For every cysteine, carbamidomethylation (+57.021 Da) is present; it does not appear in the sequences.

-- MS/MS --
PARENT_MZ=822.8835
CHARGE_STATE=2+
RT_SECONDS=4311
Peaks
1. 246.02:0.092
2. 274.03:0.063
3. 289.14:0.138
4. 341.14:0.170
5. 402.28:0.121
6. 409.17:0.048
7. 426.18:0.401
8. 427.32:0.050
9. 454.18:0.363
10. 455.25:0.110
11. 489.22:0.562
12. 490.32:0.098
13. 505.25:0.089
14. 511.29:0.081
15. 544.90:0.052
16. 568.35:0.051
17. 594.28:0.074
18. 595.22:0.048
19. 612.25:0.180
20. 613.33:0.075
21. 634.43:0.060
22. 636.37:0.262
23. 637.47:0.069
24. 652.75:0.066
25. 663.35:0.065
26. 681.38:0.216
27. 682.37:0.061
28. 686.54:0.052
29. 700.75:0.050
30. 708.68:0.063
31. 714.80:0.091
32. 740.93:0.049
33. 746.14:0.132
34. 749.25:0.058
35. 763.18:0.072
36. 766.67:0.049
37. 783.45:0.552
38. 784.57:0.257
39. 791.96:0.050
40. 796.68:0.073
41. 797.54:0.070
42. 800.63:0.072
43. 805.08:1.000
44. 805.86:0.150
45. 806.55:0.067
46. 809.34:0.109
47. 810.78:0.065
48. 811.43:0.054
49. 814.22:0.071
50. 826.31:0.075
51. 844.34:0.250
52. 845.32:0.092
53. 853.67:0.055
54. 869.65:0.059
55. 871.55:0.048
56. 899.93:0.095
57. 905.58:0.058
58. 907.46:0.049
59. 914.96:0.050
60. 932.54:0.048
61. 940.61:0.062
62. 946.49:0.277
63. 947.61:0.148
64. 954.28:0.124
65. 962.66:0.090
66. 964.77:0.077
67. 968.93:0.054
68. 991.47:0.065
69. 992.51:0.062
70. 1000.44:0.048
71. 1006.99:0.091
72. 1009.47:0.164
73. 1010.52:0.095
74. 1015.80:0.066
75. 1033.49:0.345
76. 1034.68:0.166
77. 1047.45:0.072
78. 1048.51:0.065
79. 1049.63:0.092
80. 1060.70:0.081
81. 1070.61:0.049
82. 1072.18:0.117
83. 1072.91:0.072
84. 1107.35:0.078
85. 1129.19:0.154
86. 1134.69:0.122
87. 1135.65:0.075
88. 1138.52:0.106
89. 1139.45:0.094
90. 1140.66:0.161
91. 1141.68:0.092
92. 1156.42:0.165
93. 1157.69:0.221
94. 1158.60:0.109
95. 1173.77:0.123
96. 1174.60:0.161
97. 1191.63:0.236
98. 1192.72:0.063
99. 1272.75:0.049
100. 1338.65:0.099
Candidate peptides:
1. [-17.0265]-QDNIGTSYFFSLNR (very strong)
Protein: Uncharacterized protein (30M24.380, Q586P5)
Position in protein: 1064-1077
Species: Trypanosoma brucei
Neutral mass: 1643.752 Da
Residues whose order the peaks leave open: Q1-N3, N13-R14
Interpreted peaks: 289.14 (y2), 402.28 (y3), 489.22 (y4), 636.37 (y5), 783.45 (y6), 946.49 (y7), 1033.49 (y8), 1134.69 (y9), 1191.63 (y10), 341.14 (b3), 454.18 (b4), 511.29 (b5), 612.25 (b6), 1009.47 (b9), 1156.42 (b10), 1174.60 (y10-17), 594.28 (b6-18), 681.38 (b7-18), 844.34 (b8-18), 991.47 (b9-18), 1138.52 (b10-18), 1338.65 (b12-18), 426.18 (a4), 455.25 (b4+i), 490.32 (y4+i), 613.33 (b6+i), 637.47 (y5+i), 784.57 (y6+i), 947.61 (y7+i), 1010.52 (b9+i), 1034.68 (y8+i), 1135.65 (y9+i), 1192.72 (y10+i)

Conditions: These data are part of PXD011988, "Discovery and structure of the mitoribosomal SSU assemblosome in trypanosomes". Sample organism: Trypanosoma brucei brucei TREU927. The protease here was trypsin. MS used: LTQ Orbitrap Elite. Fragments were measured at unit resolution, so match them within 0.5 m/z.